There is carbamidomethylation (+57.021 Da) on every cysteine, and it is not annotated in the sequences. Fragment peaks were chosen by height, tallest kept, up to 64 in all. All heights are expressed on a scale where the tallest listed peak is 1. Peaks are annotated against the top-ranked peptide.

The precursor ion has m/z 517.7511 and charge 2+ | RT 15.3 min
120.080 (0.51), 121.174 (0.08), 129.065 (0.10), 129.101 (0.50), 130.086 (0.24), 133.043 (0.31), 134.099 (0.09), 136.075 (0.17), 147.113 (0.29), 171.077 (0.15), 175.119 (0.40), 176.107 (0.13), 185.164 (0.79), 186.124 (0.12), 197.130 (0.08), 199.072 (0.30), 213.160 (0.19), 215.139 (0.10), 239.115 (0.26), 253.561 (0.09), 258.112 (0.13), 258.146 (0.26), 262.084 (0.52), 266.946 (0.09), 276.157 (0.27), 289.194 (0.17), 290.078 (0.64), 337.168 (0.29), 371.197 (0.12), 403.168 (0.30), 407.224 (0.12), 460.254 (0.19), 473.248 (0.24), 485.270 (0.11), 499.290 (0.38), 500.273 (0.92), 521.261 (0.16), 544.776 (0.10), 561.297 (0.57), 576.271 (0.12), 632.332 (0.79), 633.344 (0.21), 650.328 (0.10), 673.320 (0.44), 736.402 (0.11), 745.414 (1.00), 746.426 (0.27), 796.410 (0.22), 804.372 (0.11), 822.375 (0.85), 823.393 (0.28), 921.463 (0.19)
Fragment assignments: 175.119 [y1] | 460.254 [y4] | 561.297 [y5] | 632.332 [y6] | 745.414 [y7] | 290.078 [b2] | 403.168 [b3] | 133.043 [a1] | 262.084 [a2]
Leading candidate: CELATSTPR - very strong, 99%
Mods: only the fixed ones | Formula: C41H71N13O16S | Monoisotopic mass: 1033.4862 Da | Precursor error: +1.4 ppm | Intensity explained: 31% | Protein: Homeobox protein unc-62 (unc-62, Q9N5D6) | Species: Caenorhabditis elegans | Measured neutral mass: 1033.488 Da | Stretches of unproven order: C1-E2, S6-P8

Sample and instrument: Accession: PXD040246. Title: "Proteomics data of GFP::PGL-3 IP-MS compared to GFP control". The sample was taken from Caenorhabditis elegans. Conditions of this sample: material: embryos; treatment: heat stress (26 °C); extract: GFP-Trap immunoprecipitation. Proteolytic enzyme: trypsin. Tandem mass spectra were obtained on Orbitrap Exploris 480 by means of HCD fragmentation.